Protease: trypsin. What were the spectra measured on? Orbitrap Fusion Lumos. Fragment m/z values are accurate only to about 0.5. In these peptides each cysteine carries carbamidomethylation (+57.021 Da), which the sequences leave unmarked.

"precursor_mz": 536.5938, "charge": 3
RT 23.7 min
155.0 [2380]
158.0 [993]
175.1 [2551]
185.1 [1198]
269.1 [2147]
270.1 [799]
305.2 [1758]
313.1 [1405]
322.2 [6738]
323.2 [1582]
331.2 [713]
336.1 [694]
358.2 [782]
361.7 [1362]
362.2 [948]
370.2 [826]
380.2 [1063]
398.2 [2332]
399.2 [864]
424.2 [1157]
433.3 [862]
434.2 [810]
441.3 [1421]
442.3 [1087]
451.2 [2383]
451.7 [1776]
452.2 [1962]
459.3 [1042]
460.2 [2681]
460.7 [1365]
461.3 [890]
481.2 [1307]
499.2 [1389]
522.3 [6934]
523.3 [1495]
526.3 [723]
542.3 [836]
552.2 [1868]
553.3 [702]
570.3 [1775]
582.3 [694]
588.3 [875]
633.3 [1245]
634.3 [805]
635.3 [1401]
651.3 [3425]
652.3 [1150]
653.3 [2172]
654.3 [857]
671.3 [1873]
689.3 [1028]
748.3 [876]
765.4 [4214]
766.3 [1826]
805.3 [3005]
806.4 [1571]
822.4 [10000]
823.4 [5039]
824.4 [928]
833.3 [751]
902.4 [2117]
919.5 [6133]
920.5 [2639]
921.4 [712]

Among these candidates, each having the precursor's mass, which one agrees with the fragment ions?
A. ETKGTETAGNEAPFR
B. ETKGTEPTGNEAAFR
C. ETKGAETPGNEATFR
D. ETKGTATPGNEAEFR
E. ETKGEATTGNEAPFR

Option: D; peptide: ETKGTATPGNEAEFR. Matched b and y ions stand at 4 for A, 6 for B, 3 for C, 11 for D and 3 for E.

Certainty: confident, 99%
Peak identities:
* 175.1 = y1
* 322.2 = y2
* 451.2 = y3
* 522.3 = y4
* 651.3 = y5
* 765.4 = y6
* 822.4 = y7
* 919.5 = y8
* 460.7 = y8++
* 588.3 = b6
* 305.2 = y2-NH3
* 433.3 = y3-H2O
* 748.3 = y6-NH3
* 805.3 = y7-NH3
* 902.4 = y8-NH3
* 398.2 = b4-H2O
* 499.2 = b5-H2O
* 336.1 = b7-H2O++
* 331.2 = a3
* 570.3 = b6-H2O or b12-H2O++
* 689.3 = b7 or y13++
* 523.3 = y4 13C
* 652.3 = y5 13C
* 766.3 = y6 13C
* 806.4 = y7-NH3 13C
* 823.4 = y7 13C
* 920.5 = y8 13C